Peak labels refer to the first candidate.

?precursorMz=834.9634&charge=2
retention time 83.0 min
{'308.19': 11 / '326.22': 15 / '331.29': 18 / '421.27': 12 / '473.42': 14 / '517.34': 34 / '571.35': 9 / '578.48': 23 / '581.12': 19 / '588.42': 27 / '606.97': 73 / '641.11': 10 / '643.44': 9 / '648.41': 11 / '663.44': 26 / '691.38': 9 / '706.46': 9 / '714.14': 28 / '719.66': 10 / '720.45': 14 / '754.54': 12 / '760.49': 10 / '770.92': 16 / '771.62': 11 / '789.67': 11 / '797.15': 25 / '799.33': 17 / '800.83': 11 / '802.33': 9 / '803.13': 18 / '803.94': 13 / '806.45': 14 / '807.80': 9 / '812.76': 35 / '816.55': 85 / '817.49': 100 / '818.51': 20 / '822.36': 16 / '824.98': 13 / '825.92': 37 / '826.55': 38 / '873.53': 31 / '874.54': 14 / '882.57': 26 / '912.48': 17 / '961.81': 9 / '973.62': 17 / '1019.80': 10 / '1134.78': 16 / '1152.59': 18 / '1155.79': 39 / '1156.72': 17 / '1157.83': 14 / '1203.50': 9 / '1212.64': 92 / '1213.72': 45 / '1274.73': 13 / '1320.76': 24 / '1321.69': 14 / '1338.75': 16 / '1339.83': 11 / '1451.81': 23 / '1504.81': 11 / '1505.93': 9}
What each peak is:
b(3)-H2O 326.22
y(3) 331.29
y(5) 517.34
y(10)++ 578.48
y(11)++ 606.97
y(12)++ 663.44
y(13)++ 714.14
y(7) 760.49
p-H2O++ 825.92
y(8) 873.53
y(8) 13C 874.54
b(10) 1152.59
y(10) 1155.79
y(10) 13C 1156.72
y(11) 1212.64
y(11) 13C 1213.72
b(12)-H2O 1320.76
b(12) 1338.75
b(12) 13C 1339.83
b(13) 1451.81
b(14)-H2O 1504.81
b(14)-H2O 13C 1505.93
Call: ELTIGPK[+57.0215]LQDADIAK [0.40]; else ELTIGPKLQD[+57.0215]ADIAK [0.30]
Measured neutral mass: 1667.912 Da

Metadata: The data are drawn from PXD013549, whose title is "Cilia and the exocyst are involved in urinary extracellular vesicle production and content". Organism(s): Canis lupus familiaris. Sample conditions: strain: MDCK; material: extracellular vesicles from conditioned medium; medium: MEM with 5% exosome-depleted FBS; extract: ultracentrifugation pellet, tryptic digest. Proteins were digested with trypsin. MS/MS acquired on LTQ Orbitrap Elite. Low-resolution MS/MS; allow 0.5 m/z on fragment masses.